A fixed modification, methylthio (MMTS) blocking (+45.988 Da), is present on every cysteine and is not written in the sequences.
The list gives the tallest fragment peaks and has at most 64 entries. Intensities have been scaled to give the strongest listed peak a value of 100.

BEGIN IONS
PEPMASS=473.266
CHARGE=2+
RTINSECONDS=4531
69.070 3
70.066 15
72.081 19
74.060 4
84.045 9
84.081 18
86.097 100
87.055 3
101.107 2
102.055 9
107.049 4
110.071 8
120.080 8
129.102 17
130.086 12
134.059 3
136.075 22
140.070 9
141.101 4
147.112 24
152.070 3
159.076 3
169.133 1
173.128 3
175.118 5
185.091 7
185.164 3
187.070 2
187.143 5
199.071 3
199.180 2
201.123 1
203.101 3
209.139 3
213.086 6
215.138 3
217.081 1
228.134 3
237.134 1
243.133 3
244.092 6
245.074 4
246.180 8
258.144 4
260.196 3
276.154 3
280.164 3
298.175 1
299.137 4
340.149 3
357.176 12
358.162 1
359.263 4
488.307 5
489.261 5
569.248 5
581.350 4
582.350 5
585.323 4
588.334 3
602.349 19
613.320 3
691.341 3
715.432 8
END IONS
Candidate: ETINELVK (99%)
Modified residues: none
Molecular formula: C41H72N10O15
Theoretical neutral mass: 944.5179 Da
Bonds covered: 6 of 7
Organism: Saccharomyces cerevisiae
Order not shown by the fragments: E1-T2
Ions assigned:
- 86.097: imm L/I
- 147.112: y1
- 602.349: y5
- 72.081: imm V
- 84.081: imm K-NH3
- 129.102: y1-H2O
- 130.086: y1-NH3
- 357.176: internal INE
- 102.055: a1
- 84.045: imm E-H2O
- 715.432: y6
- 246.180: y2
- 244.092: internal NE
- 213.086: b2-H2O
- 187.143: internal TI-CO
- 569.248: b5-H2O
- 488.307: y4
- 74.060: imm T
- 585.323: y5-NH3
- 359.263: y3
- 203.101: a2
- 87.055: imm N
- 215.138: internal TI
- 228.134: internal IN
- 243.133: internal EL
- 101.107: imm K

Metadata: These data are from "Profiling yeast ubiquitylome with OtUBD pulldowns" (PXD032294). Biological source: Saccharomyces cerevisiae. Conditions of this sample: material: whole cell lysate, affinity pulldown eluate; medium: YPD; time: mid-exponential phase. Protein cleavage by trypsin. Instrument: Q Exactive.